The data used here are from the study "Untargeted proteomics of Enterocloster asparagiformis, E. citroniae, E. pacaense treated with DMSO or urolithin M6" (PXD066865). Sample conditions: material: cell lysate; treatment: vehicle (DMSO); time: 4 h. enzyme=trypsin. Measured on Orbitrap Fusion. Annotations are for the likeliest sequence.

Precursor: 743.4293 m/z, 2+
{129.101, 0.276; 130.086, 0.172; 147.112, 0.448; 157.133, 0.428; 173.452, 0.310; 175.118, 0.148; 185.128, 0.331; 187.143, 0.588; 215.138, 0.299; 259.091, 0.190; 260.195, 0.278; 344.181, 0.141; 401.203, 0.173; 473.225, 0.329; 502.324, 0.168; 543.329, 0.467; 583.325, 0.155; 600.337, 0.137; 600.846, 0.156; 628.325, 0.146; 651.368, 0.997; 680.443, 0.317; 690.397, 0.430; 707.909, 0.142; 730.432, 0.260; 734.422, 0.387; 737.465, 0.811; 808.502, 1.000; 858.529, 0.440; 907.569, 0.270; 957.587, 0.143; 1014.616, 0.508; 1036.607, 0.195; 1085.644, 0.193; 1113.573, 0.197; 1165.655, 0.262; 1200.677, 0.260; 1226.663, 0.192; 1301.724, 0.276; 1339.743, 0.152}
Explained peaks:
m/z 129.101: y1-H2O
m/z 130.086: y1-NH3
m/z 147.112: y1
m/z 157.133: a2
m/z 185.128: b2
m/z 187.143: int LT-CO
m/z 215.138: int LT
m/z 259.091: int EE
m/z 260.195: y2
m/z 401.203: b4
m/z 502.324: y4
m/z 543.329: y10^2+
m/z 600.846: y11^2+
m/z 628.325: b7
m/z 651.368: y12^2+
m/z 707.909: y13^2+
m/z 730.432: y6
m/z 734.422: p-H2O^2+
m/z 858.529: y7
m/z 957.587: y8
m/z 1014.616: y9
m/z 1085.644: y10
m/z 1113.573: b11
m/z 1200.677: y11
m/z 1226.663: b12
m/z 1301.724: y12
m/z 1339.743: b13
Best match: ALTDAGVKVEELLK
Reliability: confident, 99%
Calculated monoisotopic mass: 1484.8450 Da
Precursor error: -0.6 ppm
Explained intensity: 65%
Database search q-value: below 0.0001
Precursor neutral mass: 1484.844 Da
Order taken from the database: V9-E10